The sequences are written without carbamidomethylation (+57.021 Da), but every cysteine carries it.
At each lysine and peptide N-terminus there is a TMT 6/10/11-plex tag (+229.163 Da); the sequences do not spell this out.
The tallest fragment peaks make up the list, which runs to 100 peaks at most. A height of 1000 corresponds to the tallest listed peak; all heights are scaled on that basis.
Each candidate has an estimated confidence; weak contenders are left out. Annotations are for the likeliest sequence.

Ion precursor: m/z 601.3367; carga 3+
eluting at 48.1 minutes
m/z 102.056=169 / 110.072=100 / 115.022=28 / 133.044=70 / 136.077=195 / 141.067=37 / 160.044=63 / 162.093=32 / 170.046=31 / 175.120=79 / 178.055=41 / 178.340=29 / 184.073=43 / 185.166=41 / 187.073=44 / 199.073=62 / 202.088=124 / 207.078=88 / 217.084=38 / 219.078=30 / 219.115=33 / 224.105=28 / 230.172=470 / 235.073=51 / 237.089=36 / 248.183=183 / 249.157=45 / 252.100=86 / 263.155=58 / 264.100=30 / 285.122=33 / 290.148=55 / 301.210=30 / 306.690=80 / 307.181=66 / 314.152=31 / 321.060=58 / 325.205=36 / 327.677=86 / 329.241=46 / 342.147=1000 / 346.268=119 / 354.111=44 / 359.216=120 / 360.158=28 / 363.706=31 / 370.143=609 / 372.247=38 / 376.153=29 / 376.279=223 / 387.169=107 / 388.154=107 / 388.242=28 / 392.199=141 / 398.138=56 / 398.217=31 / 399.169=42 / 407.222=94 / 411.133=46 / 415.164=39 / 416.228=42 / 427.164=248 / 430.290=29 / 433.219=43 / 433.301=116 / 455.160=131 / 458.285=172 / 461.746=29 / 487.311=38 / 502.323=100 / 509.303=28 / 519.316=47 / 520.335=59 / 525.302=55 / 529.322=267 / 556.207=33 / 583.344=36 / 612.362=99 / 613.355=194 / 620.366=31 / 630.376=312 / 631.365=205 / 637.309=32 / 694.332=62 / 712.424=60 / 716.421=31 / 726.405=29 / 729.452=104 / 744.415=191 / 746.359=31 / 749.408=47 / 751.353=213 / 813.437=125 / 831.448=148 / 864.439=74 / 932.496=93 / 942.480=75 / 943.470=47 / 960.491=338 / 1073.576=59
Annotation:
imm E	102.06
intact tag	230.17
y4-H2O++	306.69
y4-NH3++	307.18
b1	359.22
y1	376.28
a2	430.29
y2	433.30
b2	458.29
y3	502.32
b3	529.32
b4-H2O	612.36
y4-NH3	613.36
b4	630.38
y5-NH3	712.42
a5	716.42
b5-H2O	726.41
y5	729.45
b5	744.42
b6-H2O	813.44
b6	831.45
a7	932.50
b7-H2O	942.48
b7-NH3	943.47
b7	960.49
b8	1073.58
Candidate: EVATNSELVQS[-18.0106]GK [more likely than not]

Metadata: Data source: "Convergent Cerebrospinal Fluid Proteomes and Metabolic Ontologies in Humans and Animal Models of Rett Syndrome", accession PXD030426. The study covers Homo sapiens and Rattus norvegicus. Protease used: trypsin. Mass spectrometer Orbitrap Fusion Lumos, fragmentation HCD.